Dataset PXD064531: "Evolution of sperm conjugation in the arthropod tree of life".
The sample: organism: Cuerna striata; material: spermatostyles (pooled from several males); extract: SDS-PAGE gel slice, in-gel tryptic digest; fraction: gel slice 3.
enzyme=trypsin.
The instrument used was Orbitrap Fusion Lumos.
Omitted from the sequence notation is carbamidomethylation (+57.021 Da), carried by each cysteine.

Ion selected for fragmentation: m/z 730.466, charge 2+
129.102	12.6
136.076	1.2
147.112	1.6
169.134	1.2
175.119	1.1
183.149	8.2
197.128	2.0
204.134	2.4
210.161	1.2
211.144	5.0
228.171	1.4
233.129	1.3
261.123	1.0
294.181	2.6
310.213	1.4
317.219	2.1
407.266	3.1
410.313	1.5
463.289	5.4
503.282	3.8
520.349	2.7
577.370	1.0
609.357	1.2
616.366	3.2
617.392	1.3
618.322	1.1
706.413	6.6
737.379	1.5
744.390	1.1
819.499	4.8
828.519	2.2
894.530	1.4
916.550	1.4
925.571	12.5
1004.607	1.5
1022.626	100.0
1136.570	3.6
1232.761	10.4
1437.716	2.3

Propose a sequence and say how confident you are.
  KVPLPPVLLGELGK, very strong, 99%

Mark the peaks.
y1-18 at 129.10; y1 at 147.11; int(VP-28) at 169.13; int(VP) at 197.13; y2 at 204.13; b2-18 at 210.16; b2-17 at 211.14; b2 at 228.17; int(PPV) at 294.18; int(VPL) at 310.21; y3 at 317.22; int(VPLP) at 407.27; y9^2 at 463.29; y5 at 503.28; int(PPVLL) at 520.35; int(PPVLLG) at 577.37; int(PVLLGE) at 609.36; y6 at 616.37; y8 at 828.52; y9 at 925.57; y10-18 at 1004.61; y10 at 1022.63; y12 at 1232.76

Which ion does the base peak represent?
m/z 1022.626 is labelled y10, which refers to the last 10 residues (PPVLLGELGK), charge 1+.

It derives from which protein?
Peptidase M20 dimerisation domain-containing protein (g.19007, A0A1B6EJU9, Cuerna arida), residues 77 to 90.

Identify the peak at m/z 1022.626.
m/z 1022.626 is identified as y10, representing the last 10 residues (PPVLLGELGK), charge 1+.

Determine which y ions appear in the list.
y1, y2, y3, y5, y6, y8, y9, y10 and y12.